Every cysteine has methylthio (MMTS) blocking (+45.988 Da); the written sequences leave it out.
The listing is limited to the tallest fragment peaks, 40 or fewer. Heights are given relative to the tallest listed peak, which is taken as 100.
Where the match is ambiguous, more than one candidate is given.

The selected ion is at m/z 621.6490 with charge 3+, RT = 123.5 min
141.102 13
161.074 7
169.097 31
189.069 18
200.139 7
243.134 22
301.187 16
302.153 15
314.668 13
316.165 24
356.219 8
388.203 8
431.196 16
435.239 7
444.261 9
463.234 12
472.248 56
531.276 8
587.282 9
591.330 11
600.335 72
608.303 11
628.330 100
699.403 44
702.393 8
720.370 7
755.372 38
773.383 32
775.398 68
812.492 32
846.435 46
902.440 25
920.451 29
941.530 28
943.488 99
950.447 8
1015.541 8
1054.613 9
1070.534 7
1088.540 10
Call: EAEKPAFFPAFPTEGPK
Match probability: 90%
Formula: C89H127N19O25
Calculated monoisotopic mass: 1861.9251 Da
Mass error: +0.1 ppm
Bonds covered: 7 of 16
Species: Mus musculus
Measured neutral mass: 1861.925 Da
Order taken from the database: E1-F7, T13-E14, G15-K17
Peak assignments: 628.33 -> y6; 943.49 -> y9; 775.40 -> y7; 472.25 -> y9^2; 846.44 -> y8; 755.37 -> b7-H2O; 773.38 -> b7; 169.10 -> internal PA; 920.45 -> b8; 902.44 -> b8-H2O; 316.17 -> internal PAF; 301.19 -> y3; 314.67 -> y6^2; 141.10 -> internal PA-CO; 463.23 -> internal PAFF; 608.30 -> b6-H2O; 1088.54 -> b10; 444.26 -> internal KPAF; 531.28 -> y5; 388.20 -> y7^2; 1070.53 -> b10-H2O
Apparently also in the isolation window: GMLEIVPENIK (2+, m/z 621.84): 189.07 -> b2; 302.15 -> b3; 431.20 -> b4; 600.34 -> y5; 699.40 -> y6; 812.49 -> y7; 941.53 -> y8; 1054.61 -> y9

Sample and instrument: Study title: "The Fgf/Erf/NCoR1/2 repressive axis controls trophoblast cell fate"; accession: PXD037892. The sample under study is from Mus musculus. Enzymatic digestion was performed using trypsin. Note that fragmentation was by HCD.